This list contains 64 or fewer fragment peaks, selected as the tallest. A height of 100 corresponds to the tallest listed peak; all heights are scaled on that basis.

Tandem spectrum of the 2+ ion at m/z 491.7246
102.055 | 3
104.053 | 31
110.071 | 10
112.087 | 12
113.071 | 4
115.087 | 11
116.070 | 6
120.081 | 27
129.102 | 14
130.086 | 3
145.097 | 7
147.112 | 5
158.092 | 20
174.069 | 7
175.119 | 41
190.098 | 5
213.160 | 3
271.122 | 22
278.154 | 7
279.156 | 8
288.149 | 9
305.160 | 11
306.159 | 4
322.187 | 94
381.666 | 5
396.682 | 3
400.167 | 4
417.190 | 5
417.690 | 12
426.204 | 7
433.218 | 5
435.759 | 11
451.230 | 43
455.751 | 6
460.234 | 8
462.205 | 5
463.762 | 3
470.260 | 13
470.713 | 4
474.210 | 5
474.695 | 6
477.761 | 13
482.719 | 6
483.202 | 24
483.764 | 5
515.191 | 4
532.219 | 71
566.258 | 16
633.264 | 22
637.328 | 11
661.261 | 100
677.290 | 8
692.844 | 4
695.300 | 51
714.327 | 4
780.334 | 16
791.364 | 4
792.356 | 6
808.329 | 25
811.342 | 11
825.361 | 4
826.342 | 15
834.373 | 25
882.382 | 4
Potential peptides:
- MREDEFR [99%]
Modified residues: none; Formula: C40H63N13O14S; Intensity explained: 72%; Protein's organism: Akkermansia muciniphila; Neutral mass: 981.435 Da; Residues the ladder does not order: none
Fragment ions: 102.055: immonium E, 104.053: immonium M, 112.087: immonium R-NH3, 120.081: immonium F, 158.092: y1-NH3, 175.119: y1, 271.122: b2-NH3, 288.149: b2, 305.160: y2-NH3, 322.187: y2, 400.167: b3-NH3, 417.190: b3, 417.690: y6-NH3 2+, 426.204: y6 2+, 433.218: y3-H2O, 451.230: y3, 482.719: precursor-H2O 2+, 515.191: b4-NH3, 532.219: b4, 566.258: y4, 633.264: a5, 661.261: b5, 677.290: y5-H2O, 695.300: y5, 780.334: a6, 808.329: b6, 834.373: y6-NH3

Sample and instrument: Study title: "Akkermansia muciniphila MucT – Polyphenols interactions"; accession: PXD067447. Taxon: Akkermansia muciniphila ATCC BAA-835. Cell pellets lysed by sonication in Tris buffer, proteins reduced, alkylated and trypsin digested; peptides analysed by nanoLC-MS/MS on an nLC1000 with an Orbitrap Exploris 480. Sample conditions: strain: MucT (ATCC BAA-835); material: cells; medium: basal medium; treatment: vehicle control; time: 12 h. Peptides were produced with trypsin as the protease. Measured on Orbitrap Exploris 480 (HCD).